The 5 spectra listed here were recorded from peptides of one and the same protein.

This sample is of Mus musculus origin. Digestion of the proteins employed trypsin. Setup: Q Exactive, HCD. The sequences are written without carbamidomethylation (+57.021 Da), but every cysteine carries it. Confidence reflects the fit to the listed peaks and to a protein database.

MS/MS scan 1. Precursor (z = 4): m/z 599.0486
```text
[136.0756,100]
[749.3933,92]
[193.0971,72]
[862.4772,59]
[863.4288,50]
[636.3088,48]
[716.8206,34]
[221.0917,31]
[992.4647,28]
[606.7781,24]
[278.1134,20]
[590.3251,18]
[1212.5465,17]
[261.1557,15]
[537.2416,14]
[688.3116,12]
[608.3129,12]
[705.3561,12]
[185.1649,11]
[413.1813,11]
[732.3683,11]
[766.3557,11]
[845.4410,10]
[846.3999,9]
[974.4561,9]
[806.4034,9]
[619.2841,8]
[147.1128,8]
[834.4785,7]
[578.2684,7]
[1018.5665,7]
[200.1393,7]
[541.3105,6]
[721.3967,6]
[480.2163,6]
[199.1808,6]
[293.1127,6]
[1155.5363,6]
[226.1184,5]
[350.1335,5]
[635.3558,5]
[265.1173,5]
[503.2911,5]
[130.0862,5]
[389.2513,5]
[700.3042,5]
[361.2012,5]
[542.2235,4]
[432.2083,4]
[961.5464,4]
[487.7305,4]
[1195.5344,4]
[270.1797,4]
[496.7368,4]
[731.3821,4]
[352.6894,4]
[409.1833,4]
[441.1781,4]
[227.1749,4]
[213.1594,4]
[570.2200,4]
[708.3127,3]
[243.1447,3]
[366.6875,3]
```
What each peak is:
- y1, 147.1128
- y2, 261.1557
- y3, 389.2513
- y4, 503.2911
- y5, 590.3251
- y6, 705.3561
- y7, 806.4034
- y8, 863.4288
- y9, 992.4647
- y9++, 496.7368
- y10, 1155.5363
- y10++, 578.2684
- y11, 1212.5465
- y11++, 606.7781
- y12++, 688.3116
- y13++, 716.8206
- y14++, 766.3557
- b4, 480.2163
- b5, 537.2416
- b6, 636.3088
- b7, 749.3933
- b8, 862.4772
- b9, 961.5464
- b10, 1018.5665
- y1-NH3, 130.0862
- y2-H2O, 243.1447
- y8-NH3, 846.3999
- y9-H2O, 974.4561
- y9-H2O++, 487.7305
- y11-NH3, 1195.5344
- y13-NH3++, 708.3127
- b6-NH3, 619.2841
- b7-H2O, 731.3821
- b7-NH3, 732.3683
- b7-NH3++, 366.6875
- a2, 200.1393
- a6, 608.3129
- a7, 721.3967
- a8, 834.4785
- VL-CO internal, 185.1649
- GY-CO internal, 193.0971
- LL-CO internal, 199.1808
- VL internal, 213.1594
- GY internal, 221.0917
- LL internal, 227.1749
- YE-CO internal, 265.1173
- GVL internal, 270.1797
- GYG internal, 278.1134
- YE internal, 293.1127
- GYE internal, 350.1335
- DHGV internal, 409.1833
- GYGY internal, 441.1781
- Imm-Y, 136.0756
Suggested sequence: NLDHGVLLVGYGYEGTDSNKNK
Estimated probability: 99%
Alternatives: none close

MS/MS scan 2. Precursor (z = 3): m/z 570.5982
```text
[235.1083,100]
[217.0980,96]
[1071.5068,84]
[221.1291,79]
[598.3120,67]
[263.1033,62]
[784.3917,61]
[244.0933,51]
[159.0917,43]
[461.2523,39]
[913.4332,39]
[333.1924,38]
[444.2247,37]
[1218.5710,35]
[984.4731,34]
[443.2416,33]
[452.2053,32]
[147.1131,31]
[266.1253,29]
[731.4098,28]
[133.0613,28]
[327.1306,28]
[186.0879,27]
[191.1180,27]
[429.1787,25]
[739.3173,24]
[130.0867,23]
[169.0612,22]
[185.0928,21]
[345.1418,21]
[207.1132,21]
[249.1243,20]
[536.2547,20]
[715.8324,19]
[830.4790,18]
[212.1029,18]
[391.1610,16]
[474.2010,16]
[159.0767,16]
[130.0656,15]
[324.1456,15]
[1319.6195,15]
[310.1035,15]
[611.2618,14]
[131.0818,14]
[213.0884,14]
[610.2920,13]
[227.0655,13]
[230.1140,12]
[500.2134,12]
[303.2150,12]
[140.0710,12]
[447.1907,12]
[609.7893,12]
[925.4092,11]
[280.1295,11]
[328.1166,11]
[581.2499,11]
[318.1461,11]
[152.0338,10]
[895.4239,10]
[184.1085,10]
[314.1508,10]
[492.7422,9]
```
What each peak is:
- y1, 147.1131
- y2, 333.1924
- y3, 461.2523
- y4, 598.3120
- y5, 784.3917
- y6, 913.4332
- y7, 984.4731
- y7++, 492.7422
- y8, 1071.5068
- y8++, 536.2547
- y9, 1218.5710
- y9++, 609.7893
- y10, 1319.6195
- b2, 263.1033
- b3, 391.1610
- y1-NH3, 130.0867
- y3-H2O, 443.2416
- y3-NH3, 444.2247
- y6-H2O, 895.4239
- y11-NH3++, 715.8324
- b4-H2O, 474.2010
- a2, 235.1083
- SA-CO internal, 131.0818
- SA internal, 159.0767
- QT-H2O internal, 212.1029
- TF-CO internal, 221.1291
- QT internal, 230.1140
- DQ internal, 244.0933
- TF internal, 249.1243
- HQ internal, 266.1253
- WH internal, 324.1456
- DQT-H2O internal, 327.1306
- DQT internal, 345.1418
- WHQ internal, 452.2053
- EWHQ internal, 581.2499
- Imm-W, 159.0917
- y9++ M+1, 610.2920
Suggested sequence: FDQTFSAEWHQWK
Estimated probability: 99%
Alternatives: none close

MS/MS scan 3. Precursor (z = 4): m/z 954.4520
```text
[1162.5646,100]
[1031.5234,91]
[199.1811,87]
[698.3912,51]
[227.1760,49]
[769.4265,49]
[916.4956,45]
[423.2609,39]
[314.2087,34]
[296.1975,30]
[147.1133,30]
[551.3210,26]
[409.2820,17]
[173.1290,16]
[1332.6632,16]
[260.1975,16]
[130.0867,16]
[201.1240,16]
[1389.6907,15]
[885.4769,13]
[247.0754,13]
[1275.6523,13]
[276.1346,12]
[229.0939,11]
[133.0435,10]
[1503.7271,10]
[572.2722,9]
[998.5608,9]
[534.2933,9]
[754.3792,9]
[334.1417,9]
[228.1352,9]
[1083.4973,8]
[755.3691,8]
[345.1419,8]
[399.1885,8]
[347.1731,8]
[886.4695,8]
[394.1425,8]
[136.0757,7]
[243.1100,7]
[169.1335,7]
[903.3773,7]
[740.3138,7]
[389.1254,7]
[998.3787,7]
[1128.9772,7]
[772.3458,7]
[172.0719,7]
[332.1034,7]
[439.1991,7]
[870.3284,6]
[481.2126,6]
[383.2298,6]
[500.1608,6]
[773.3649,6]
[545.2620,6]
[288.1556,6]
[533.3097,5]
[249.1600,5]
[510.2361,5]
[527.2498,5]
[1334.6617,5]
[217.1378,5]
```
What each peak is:
- y1, 147.1133
- y2, 260.1975
- y3, 423.2609
- y4, 551.3210
- y5, 698.3912
- y6, 769.4265
- y7, 916.4956
- y8, 1031.5234
- y9, 1162.5646
- y10, 1275.6523
- y11, 1332.6632
- y12, 1389.6907
- y13, 1503.7271
- b2, 227.1760
- b3, 314.2087
- b8, 885.4769
- b9, 998.5608
- y1-NH3, 130.0867
- y4-H2O, 533.3097
- y4-NH3, 534.2933
- b3-H2O, 296.1975
- b4-H2O, 409.2820
- a2, 199.1811
- GN internal, 172.0719
- IS-CO internal, 173.1290
- IS internal, 201.1240
- NL internal, 228.1352
- NGG internal, 229.0939
- QN internal, 243.1100
- MD internal, 247.0754
- FQ internal, 276.1346
- SLS internal, 288.1556
- GCN internal, 332.1034
- DFA internal, 334.1417
- SEQ internal, 345.1419
- AFQ internal, 347.1731
- GCNG internal, 389.1254
- MDF internal, 394.1425
- FQY internal, 439.1991
- DFAF internal, 481.2126
- DCSH internal, 500.1608
- AFQY internal, 510.2361
- Imm-C(cam), 133.0435
- Imm-Y, 136.0757
Suggested sequence: LISLSEQNLVDCSHAQGNQGCNGGLMDFAFQYIK
Estimated probability: 99%
Alternatives: none close

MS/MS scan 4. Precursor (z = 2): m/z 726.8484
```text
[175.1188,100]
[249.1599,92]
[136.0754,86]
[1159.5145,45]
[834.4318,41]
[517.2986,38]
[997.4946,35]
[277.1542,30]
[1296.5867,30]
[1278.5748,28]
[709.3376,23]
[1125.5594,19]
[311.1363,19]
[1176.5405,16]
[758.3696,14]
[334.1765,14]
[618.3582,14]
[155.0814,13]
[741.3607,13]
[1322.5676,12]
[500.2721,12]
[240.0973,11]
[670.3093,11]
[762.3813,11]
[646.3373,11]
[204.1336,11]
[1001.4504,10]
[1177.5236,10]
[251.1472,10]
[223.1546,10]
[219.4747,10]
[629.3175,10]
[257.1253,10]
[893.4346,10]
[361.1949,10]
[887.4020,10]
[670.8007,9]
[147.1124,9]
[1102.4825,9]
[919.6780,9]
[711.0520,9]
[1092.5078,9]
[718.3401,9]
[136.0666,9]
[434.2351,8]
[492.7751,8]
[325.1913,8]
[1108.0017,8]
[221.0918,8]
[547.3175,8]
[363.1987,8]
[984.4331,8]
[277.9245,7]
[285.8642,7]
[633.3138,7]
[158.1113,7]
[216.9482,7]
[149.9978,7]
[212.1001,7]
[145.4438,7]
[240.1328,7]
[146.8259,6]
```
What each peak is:
- y1, 175.1188
- y3, 517.2986
- y4, 646.3373
- y9, 1176.5405
- y10++, 670.3093
- b2, 277.1542
- b3, 334.1765
- b10, 1278.5748
- y3-NH3, 500.2721
- y4-NH3, 629.3175
- y6-NH3, 887.4020
- y7-NH3, 1001.4504
- y8-NH3, 1102.4825
- y9-NH3, 1159.5145
- y10-NH3, 1322.5676
- a2, 249.1599
- prec-NH3++, 718.3401
- YG internal, 221.0918
- Imm-Y, 136.0754
Suggested sequence: LYGTNEEEWRR
Estimated probability: 99%
Alternatives: none close

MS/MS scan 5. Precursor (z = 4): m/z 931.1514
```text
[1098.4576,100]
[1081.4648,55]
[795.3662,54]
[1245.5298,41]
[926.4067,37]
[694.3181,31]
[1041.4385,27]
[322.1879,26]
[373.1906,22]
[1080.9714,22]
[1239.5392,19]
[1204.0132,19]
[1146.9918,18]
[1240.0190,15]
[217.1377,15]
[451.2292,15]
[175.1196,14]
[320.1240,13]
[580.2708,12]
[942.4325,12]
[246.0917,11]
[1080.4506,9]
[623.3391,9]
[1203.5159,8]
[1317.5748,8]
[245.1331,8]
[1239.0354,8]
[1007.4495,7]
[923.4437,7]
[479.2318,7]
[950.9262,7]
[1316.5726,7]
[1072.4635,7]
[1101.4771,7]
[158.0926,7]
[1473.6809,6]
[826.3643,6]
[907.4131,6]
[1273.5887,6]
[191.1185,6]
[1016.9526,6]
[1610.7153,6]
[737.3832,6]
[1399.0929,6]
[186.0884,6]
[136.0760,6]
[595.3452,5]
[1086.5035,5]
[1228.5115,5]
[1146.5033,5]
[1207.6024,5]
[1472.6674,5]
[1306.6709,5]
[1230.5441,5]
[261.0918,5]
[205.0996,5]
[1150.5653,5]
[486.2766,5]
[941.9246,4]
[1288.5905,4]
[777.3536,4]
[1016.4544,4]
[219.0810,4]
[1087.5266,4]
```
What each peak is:
- y1, 175.1196
- y2, 322.1879
- y3, 451.2292
- y4, 580.2708
- y5, 694.3181
- y6, 795.3662
- y7, 926.4067
- y8, 1041.4385
- y9, 1098.4576
- y10, 1245.5298
- y11, 1316.5726
- b2, 245.1331
- b3, 373.1906
- b4, 486.2766
- b5, 623.3391
- b6, 737.3832
- b8, 923.4437
- b9, 1086.5035
- b13, 1472.6674
- b16++, 907.4131
- b17++, 950.9262
- b18++, 1016.4544
- b19++, 1080.9714
- b20++, 1146.5033
- b21++, 1203.5159
- b22++, 1239.0354
- b22+++, 826.3643
- y1-NH3, 158.0926
- y6-H2O, 777.3536
- y9-H2O, 1080.4506
- y10-NH3, 1228.5115
- b17-H2O++, 941.9246
- b18-H2O++, 1007.4495
- b19-NH3++, 1072.4635
- a2, 217.1377
- a5, 595.3452
- GQ internal, 186.0884
- GF internal, 205.0996
- SM internal, 219.0810
- MN internal, 246.0917
- ME internal, 261.0918
- FGD internal, 320.1240
- Imm-Y, 136.0760
- b18++ M+1, 1016.9526
- b19++ M+1, 1081.4648
- b21++ M+1, 1204.0132
- b22++ M+1, 1239.5392
- y11 M+1, 1317.5748
- b13 M+1, 1473.6809
Suggested sequence: MIQLHNGEYSNGQHGFSMEMNAFGDMTNEEFR
Estimated probability: 99%
Alternatives: none close

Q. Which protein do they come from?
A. Procathepsin L (Ctsl, P06797).

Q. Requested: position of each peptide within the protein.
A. FDQTFSAEWHQWK (21-33), LYGTNEEEWRR (39-49), MIQLHNGEYSNGQHGFSMEMNAFGDMTNEEFR (58-89), LISLSEQNLVDCSHAQGNQGCNGGLMDFAFQYIK (158-191), NLDHGVLLVGYGYEGTDSNKNK (273-294).

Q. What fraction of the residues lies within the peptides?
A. 112/334 residues (34%).